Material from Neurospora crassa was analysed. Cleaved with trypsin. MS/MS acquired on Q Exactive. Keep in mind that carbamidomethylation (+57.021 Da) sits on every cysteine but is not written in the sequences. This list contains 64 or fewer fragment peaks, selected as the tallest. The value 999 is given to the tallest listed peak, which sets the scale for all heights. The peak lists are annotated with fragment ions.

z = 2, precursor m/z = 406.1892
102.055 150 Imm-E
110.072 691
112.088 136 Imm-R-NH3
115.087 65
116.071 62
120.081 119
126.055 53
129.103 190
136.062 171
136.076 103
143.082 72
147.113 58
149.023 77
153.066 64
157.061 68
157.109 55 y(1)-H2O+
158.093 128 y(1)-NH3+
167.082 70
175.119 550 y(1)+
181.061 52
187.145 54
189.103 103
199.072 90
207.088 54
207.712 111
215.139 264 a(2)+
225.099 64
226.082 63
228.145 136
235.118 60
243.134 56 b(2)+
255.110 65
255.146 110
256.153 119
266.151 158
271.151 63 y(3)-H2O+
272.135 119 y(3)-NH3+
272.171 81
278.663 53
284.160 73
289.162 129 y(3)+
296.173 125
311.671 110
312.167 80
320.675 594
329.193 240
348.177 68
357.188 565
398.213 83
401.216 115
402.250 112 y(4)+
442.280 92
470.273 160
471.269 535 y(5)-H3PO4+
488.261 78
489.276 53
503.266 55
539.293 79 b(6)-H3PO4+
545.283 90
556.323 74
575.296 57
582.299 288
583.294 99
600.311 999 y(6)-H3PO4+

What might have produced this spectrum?
LES[+79.9663]LGGR
ID confidence: 99%